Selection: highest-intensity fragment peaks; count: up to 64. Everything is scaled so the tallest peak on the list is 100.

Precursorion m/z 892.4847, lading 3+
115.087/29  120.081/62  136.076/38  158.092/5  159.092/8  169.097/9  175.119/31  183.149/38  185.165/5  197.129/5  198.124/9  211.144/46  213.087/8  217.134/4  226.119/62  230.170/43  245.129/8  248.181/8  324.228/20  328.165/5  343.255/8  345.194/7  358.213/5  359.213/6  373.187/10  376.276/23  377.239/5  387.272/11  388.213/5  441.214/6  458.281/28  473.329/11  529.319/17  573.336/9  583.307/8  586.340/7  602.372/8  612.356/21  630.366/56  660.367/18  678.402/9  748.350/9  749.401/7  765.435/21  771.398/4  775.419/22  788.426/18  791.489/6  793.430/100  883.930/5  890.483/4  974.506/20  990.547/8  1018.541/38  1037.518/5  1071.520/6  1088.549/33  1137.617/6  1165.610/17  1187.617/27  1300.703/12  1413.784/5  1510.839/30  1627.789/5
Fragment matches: 175.119 [y1], 387.272 [y3], 573.336 [y5], 660.367 [y6], 788.426 [y7], 974.506 [y8], 1088.549 [y9], 1187.617 [y10], 1300.703 [y11], 1413.784 [y12], 1510.839 [y13], 343.255 [b1], 458.281 [b2], 529.319 [b3], 630.366 [b4], 793.430 [b5], 890.483 [b6], 1018.541 [b7], 1165.610 [b8], 158.092 [y1-NH3], 771.398 [y7-NH3], 1071.520 [y9-NH3], 612.356 [b4-H2O], 775.419 [b5-H2O], 602.372 [a4], 765.435 [a5], 990.547 [a7], 1137.617 [a8], 183.149 [int PL-CO], 198.124 [int PQ-CO], 211.144 [int PL], 217.134 [int FP-CO], 226.119 [int PQ], 245.129 [int FP], 324.228 [int PLL], 358.213 [int FPL], 373.187 [int PQF], 120.081 [Imm-F], 136.076 [Imm-Y], 159.092 [Imm-W], 230.170 [intact tag]
Peptide: [+229.1629]-LDATYPQFPLLVNWQSGELVR
Reliability: 0.99
Modified residues: a TMT 6/10/11-plex tag on the N-terminus; Elemental formula: C122[13C]4H192N29[15N]O34; Monoisotopic mass: 2674.4322 Da; Explained intensity: 83%; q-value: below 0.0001; Protein match: DUF1817 domain-containing protein (Synpcc7942_1106, Q31P83); Residues: 68-88; Organism: Synechococcus elongatus; Measured neutral mass: 2674.432 Da

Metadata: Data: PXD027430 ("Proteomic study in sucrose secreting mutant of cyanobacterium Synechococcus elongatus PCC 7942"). The sample comes from Synechococcus elongatus PCC 7942 = FACHB-805. The sample: strain: PCC 7942. Cleaved with trypsin. Spectrometer: Q Exactive HF.